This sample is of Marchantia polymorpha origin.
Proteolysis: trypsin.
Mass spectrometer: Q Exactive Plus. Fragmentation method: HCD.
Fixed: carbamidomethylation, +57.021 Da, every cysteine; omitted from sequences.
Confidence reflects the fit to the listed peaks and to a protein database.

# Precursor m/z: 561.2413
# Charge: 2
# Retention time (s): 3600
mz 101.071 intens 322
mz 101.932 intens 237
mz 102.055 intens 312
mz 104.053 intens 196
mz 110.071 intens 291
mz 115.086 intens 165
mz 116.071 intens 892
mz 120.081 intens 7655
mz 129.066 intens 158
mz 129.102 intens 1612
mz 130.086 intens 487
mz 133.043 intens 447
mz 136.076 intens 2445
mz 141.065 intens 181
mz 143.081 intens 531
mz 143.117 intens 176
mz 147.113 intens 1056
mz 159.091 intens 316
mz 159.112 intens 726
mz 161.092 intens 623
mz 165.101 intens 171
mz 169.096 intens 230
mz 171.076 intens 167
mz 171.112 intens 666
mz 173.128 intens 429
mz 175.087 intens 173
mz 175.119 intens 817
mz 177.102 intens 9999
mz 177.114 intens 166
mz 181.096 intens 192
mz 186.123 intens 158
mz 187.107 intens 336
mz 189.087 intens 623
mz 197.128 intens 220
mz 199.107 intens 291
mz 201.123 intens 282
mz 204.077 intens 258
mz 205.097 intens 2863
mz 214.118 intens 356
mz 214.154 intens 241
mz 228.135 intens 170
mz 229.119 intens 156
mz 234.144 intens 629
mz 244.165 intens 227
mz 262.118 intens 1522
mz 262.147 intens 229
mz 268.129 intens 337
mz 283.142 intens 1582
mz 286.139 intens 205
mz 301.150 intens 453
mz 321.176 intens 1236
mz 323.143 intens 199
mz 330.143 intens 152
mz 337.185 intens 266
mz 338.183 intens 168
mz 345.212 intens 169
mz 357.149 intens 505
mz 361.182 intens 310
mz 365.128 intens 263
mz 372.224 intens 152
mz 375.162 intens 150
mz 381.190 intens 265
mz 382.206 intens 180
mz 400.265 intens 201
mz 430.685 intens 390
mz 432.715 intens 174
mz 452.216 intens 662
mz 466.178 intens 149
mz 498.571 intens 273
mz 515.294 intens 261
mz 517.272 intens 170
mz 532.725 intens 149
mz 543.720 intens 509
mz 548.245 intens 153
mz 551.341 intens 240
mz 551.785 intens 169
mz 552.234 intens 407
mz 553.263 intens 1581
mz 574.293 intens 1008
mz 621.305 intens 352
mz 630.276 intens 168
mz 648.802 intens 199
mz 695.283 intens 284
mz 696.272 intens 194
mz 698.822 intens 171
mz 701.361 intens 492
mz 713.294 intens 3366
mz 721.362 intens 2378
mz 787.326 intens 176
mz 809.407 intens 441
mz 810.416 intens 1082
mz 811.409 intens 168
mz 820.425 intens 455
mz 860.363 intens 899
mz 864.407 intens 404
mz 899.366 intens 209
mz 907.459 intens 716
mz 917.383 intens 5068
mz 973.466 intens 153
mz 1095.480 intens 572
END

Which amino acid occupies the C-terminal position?
Lysine (K).

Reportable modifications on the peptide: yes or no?
No.

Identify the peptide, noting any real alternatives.
GFGFCTMSSK - confident

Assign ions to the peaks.
104.053	immonium M
120.081	immonium F
129.102	y1-H2O
130.086	y1-NH3
133.043	immonium C(cam)
147.113	y1
177.102	a2
205.097	b2
234.144	y2
262.118	b3
268.129	y5-H2O(2+)
321.176	y3
357.149	y6(2+)
365.128	internal GFC
430.685	y7(2+)
452.216	y4
466.178	internal GFCT
532.725	y9(2+)
552.234	parent-H2O(2+)
553.263	y5
695.283	y6-H2O
696.272	y6-NH3
713.294	y6
860.363	y7
899.366	y8-H2O
917.383	y8